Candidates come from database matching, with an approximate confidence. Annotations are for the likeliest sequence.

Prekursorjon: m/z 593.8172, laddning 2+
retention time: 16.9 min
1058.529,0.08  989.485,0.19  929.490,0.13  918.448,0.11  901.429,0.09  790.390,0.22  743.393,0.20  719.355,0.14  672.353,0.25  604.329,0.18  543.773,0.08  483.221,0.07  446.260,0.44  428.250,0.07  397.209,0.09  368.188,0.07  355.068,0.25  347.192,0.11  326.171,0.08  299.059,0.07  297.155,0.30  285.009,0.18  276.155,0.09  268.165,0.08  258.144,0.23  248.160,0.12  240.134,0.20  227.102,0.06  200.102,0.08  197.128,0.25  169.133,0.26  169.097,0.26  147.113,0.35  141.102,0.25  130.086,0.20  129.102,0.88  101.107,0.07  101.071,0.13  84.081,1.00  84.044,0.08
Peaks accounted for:
* 147.113 = y(1)
* 276.155 = y(2)
* 929.490 = y(8)
* 1058.529 = y(9)
* 258.144 = b(2)
* 129.102 = y(1)-H2O
* 130.086 = y(1)-NH3
* 240.134 = b(2)-H2O
* 101.107 = a(1)
* 84.044 = immonium E-H2O
* 84.081 = immonium K-NH3
* 101.071 = immonium Q
Putative peptide: KEVESQLPEK (fairly high, 90%)
Formula: C51H87N13O19
Monoisotopic mass: 1185.6241 Da
Cleavages seen: 4 of 9
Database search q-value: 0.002

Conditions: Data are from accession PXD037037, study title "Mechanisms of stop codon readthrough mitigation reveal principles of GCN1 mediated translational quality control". Species in the dataset: Caenorhabditis elegans and Homo sapiens. For digestion, trypsin was used. The measurements used Q Exactive HF as the mass spectrometer and HCD for fragmentation.